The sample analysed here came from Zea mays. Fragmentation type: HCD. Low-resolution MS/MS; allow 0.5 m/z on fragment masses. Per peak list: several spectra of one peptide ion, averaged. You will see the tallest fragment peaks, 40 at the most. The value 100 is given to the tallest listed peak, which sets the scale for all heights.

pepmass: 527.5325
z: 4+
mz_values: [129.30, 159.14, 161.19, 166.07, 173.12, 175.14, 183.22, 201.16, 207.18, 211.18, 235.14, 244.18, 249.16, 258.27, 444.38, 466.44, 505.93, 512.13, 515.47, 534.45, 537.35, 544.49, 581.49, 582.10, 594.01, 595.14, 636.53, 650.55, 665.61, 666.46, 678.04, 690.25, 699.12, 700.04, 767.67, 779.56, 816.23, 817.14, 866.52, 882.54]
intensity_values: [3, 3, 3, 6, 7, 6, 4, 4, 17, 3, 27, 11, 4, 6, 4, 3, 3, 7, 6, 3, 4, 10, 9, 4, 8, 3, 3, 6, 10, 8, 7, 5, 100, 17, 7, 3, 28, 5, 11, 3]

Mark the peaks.
  159.14 imm W
  173.12 a2
  175.14 y1
  183.22 b2-H2O
  201.16 b2
  258.27 y4++
  515.47 y4
  544.49 y14+++
  581.49 y15-H2O+++
  594.01 y10++
  650.55 y11++
  665.61 y17+++
  699.12 y12++
  767.67 y13++
  816.23 y14++ or y6

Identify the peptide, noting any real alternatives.
- LSFEPHPLIGEAWDALRR [almost certain, 99%]